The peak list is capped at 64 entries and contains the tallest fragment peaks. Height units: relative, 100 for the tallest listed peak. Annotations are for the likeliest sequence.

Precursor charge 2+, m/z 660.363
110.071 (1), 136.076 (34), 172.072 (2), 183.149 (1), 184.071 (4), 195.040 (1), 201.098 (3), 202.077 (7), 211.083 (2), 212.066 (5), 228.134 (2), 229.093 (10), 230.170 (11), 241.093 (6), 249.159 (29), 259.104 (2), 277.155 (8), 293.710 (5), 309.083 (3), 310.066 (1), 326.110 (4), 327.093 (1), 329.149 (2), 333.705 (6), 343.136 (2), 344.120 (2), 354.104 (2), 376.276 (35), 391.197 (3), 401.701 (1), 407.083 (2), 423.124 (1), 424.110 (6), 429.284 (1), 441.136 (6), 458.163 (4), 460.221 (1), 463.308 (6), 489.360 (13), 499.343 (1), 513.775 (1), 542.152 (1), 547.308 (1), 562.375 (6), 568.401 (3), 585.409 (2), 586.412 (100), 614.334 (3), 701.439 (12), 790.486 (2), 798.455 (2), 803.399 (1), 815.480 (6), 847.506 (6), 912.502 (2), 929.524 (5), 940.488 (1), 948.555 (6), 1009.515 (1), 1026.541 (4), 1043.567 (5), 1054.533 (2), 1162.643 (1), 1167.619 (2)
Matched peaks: imm Y = 136.076 | internal NN-CO = 201.098 | internal IN = 228.134 | internal NN = 229.093 | whole tag = 230.170 | a2 = 249.159 | b2 = 277.155 | internal NNN = 343.136 | internal NND = 344.120 | y1 = 376.276 | b3 = 391.197 | internal NNND = 458.163 | y2 = 489.360 | y7-NH3²⁺ = 513.775 | y3-H2O = 568.401 | y3 = 586.412 | y4 = 701.439 | y5-NH3 = 798.455 | y5 = 815.480 | y6-NH3 = 912.502 | y6 = 929.524 | y7-NH3 = 1026.541 | y7 = 1043.567
Hits:
- YINNNDPLK(tmt) [very strong, 99%]
Modifications: a TMT 6/10/11-plex tag on K9; Share of listed intensity explained: 72%; Bonds covered: 7 of 8; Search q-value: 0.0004

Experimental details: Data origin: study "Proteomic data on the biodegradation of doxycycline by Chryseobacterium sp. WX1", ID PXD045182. organism=Chryseobacterium sp. P567. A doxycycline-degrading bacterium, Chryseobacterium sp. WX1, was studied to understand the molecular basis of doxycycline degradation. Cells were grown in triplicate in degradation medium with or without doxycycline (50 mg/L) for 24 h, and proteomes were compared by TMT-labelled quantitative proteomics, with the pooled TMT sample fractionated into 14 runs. Experimental condition: strain: WX1; material: cells; time: 24 h; medium: doxycycline degradation medium. Enzyme used for proteolysis: trypsin. Note that the data were acquired on Orbitrap Exploris 480 with HCD fragmentation.